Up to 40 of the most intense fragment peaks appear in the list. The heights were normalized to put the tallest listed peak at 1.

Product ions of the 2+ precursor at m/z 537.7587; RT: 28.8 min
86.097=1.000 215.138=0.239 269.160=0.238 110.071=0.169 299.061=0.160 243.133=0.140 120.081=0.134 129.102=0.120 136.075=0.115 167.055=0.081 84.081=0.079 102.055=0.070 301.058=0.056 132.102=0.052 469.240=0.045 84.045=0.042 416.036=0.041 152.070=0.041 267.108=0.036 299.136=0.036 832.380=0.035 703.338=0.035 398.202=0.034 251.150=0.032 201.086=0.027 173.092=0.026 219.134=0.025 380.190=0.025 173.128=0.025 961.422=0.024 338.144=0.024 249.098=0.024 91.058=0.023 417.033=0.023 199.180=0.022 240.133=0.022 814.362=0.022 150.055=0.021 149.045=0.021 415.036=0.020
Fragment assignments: 132.102 y1 +L | 269.160 y2 +H | 398.202 y3 +E | 469.240 y4 +A | 703.338 y6 +SF | 832.380 y7 +E | 961.422 y8 +E | 243.133 b2 +IE | 251.150 y2-H2O | 380.190 y3-H2O | 215.138 a2 | 173.092 internal AE-CO | 201.086 internal AE | 249.098 internal EH-H2O | 267.108 internal EH | 338.144 internal AEH | 84.045 Imm-E-H2O | 86.097 Imm-L/I | 102.055 Imm-E | 110.071 Imm-H | 120.081 Imm-F
Putative IDs:
* IEESFAEHL, probability 0.99
Mods: none | Monoisotopic mass: 1073.5029 Da | Precursor error: -0.1 ppm | Share of listed intensity explained: 72% | Backbone bonds with an ion: 7 of 8 | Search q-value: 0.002 | Organism: Homo sapiens | Precursor neutral mass: 1073.503 Da | Order not shown by the fragments: S4-F5

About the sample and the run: Taxon: Homo sapiens. Sample conditions: material: kidney tumour tissue; clinical group: renal cell carcinoma; extract: HLA class I immunopeptides (W6/32 immunoprecipitation); fraction: 3. Protease treatment was omitted before the peptides were measured. Spectra were acquired on Q Exactive HF.